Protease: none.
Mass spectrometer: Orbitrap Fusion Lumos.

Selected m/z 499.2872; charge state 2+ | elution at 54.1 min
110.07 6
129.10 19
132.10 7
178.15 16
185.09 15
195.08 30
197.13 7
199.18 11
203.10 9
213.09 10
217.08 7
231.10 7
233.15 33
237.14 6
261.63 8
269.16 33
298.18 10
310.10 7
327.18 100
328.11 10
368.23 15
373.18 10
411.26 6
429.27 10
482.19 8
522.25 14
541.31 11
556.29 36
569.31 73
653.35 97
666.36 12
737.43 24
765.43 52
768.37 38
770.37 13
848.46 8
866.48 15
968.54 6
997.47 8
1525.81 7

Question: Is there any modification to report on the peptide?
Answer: No.

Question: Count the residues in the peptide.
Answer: The peptide has 9 residues.

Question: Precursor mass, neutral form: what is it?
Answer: It is 996.560 Da, since (m/z − 1.00728) × 2 gives that value.

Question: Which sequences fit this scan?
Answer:
* RTDPVPVTI, 0.99

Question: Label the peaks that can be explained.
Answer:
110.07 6 ?
129.10 19 ?
132.10 7 y1
178.15 16 ?
185.09 15 ?
195.08 30 ?
197.13 7 ?
199.18 11 ?
203.10 9 ?
213.09 10 ?
217.08 7 ?
231.10 7 ?
233.15 33 y2
237.14 6 ?
261.63 8 ?
269.16 33 ?
298.18 10 int. PVT
310.10 7 ?
327.18 100 ?
328.11 10 ?
368.23 15 ?
373.18 10 b3
411.26 6 y4-H2O
429.27 10 y4
482.19 8 ?
522.25 14 ?
541.31 11 a5
556.29 36 ?
569.31 73 b5
653.35 97 ?
666.36 12 b6
737.43 24 a7
765.43 52 b7
768.37 38 ?
770.37 13 ?
848.46 8 b8-H2O
866.48 15 b8
968.54 6 ?
997.47 8 ?
1525.81 7 ?

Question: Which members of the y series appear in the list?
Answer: y1, y2 and y4.

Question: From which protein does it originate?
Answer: Elongator complex protein 5 (ELP5, Q8TE02), residues 97 to 105.

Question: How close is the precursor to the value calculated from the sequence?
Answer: The expected m/z is 499.2875, making the error -0.5 ppm.